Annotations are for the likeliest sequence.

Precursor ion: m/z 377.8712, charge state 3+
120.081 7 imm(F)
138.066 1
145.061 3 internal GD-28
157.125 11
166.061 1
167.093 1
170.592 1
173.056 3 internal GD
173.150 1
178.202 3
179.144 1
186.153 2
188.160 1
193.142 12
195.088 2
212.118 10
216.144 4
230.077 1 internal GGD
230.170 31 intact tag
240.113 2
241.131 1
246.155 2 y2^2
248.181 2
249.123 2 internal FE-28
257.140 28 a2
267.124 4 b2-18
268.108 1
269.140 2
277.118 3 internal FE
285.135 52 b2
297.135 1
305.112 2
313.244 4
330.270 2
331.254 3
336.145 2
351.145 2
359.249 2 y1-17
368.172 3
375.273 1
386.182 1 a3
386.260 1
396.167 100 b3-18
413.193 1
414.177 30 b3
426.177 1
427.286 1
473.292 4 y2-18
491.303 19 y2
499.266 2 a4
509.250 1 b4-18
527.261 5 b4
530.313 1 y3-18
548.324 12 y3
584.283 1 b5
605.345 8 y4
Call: HFELGGDK(tmt) (confidence 0.98)
Modified residues: a TMT 6/10/11-plex tag on K8 | Elemental formula: C48[13C]4H79N12[15N]O15 | Share of listed intensity explained: 79% | Bond coverage: 5 of 7 | Residues whose order the peaks leave open: H1-F2, D7-K8

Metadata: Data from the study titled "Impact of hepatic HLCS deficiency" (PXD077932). Source species: Mus musculus. Recorded for this sample: run type: fraction series; material: liver; genotype: Hlcs floxed; time: 24 h fasted; tmt mix: eGFP-injected control and iCre-injected Hlcs liver knockout; fraction: 22. The proteins had been digested by trypsin. The fragmentation method was HCD, and the measurements were made on Orbitrap Fusion Lumos.